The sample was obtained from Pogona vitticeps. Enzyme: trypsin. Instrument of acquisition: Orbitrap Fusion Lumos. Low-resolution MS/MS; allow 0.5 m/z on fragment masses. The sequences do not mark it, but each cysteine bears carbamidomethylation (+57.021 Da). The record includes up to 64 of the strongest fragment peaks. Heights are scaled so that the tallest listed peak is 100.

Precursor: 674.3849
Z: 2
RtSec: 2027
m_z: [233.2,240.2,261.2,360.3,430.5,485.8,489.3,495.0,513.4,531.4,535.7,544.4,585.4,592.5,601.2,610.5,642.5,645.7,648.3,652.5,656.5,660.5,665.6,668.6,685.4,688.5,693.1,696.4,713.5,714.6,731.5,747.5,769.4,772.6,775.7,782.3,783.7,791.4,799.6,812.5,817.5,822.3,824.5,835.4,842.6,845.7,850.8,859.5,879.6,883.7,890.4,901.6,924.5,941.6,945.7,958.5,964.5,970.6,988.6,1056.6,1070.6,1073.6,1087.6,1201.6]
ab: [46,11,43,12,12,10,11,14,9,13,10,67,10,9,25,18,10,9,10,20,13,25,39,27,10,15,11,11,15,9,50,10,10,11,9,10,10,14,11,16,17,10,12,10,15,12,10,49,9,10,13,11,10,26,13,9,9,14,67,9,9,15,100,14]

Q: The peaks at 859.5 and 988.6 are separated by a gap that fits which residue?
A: For a gap of 129.1, the match is glutamate (E), with residue mass 129.0.

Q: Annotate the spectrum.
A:
mz,ion
531.4,y4
731.5,y6 +AE
859.5,y7 +K
430.5,y7++
988.6,y8 +E
495.0,y8++
1087.6,y9 +V
544.4,y9++
261.2,b2 +FI
360.3,b3 +V
489.3,b4 +E
688.5,b6 +KA
817.5,b7 +E
945.7,b8 +Q
1073.6,b9 +Q
1201.6,b10 +K
513.4,y4-H2O
713.5,y6-H2O
842.6,y7-NH3
1070.6,y9-NH3
1056.6,b9-NH3
233.2,a2
665.6,precursor-H2O++
714.6,y6-H2O iso1

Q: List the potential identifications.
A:
* FIVEKAEQQKK: very strong

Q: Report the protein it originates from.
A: Prohibitin (PHB1, A0A6J0VCA7), residues 198 to 208.

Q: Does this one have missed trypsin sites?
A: missed=2; after K5 and K10.

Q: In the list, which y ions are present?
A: y4, y6, y7, y8 and y9.

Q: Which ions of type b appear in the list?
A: b2, b3, b4, b6, b7, b8, b9 and b10.